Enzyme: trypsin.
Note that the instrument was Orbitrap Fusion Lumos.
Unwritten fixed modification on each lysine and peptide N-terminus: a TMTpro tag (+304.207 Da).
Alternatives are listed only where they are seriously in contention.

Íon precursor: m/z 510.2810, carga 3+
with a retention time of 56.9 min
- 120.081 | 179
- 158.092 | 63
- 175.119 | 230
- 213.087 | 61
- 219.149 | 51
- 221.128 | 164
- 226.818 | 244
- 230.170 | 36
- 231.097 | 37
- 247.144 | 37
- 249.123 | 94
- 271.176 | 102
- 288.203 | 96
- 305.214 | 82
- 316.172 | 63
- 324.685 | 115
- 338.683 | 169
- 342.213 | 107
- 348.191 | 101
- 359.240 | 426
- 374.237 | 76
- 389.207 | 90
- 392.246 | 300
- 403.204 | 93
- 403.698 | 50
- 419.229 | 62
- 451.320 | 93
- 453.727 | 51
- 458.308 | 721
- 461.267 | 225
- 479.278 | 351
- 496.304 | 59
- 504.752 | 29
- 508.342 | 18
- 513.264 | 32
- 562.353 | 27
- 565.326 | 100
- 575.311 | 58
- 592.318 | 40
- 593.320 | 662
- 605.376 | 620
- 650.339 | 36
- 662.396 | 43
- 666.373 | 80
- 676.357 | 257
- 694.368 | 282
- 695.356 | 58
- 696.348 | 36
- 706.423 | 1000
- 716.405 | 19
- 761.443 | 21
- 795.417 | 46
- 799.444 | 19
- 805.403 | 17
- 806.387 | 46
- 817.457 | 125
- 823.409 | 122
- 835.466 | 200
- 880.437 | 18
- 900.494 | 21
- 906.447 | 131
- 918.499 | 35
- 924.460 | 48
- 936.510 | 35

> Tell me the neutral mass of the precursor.
That works out to 1527.821 Da: (m/z − 1.00728) × 3.

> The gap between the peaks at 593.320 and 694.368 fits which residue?
The difference is 101.048, which corresponds to threonine (T), residue mass 101.048.

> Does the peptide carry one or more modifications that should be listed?
Negative.

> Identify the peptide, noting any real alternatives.
SSNTETFVAIR
Assignment confidence: near certain, 99%

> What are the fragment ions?
175.119 (y1 +R); 288.203 (y2 +I); 359.240 (y3 +A); 458.308 (y4 +V); 605.376 (y5 +F); 706.423 (y6 +T); 835.466 (y7 +E); 936.510 (y8 +T); 392.246 (b1 +S); 479.278 (b2 +S); 593.320 (b3 +N); 694.368 (b4 +T); 823.409 (b5 +E); 924.460 (b6 +T); 158.092 (y1-NH3); 271.176 (y2-NH3); 342.213 (y3-NH3); 817.457 (y7-H2O); 918.499 (y8-H2O); 461.267 (b2-H2O); 575.311 (b3-H2O); 676.357 (b4-H2O); 805.403 (b5-H2O); 806.387 (b5-NH3); 906.447 (b6-H2O); 565.326 (a3); 666.373 (a4); 795.417 (a5); 213.087 (internal-TE-H2O); 219.149 (internal-FV-CO); 221.128 (internal-TF-CO); 231.097 (internal-TE); 247.144 (internal-FV); 249.123 (internal-TF); 348.191 (internal-TFV); 419.229 (internal-TFVA); 120.081 (immonium F); 305.214 (intact tag)

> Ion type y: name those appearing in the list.
y1, y2, y3, y4, y5, y6, y7 and y8.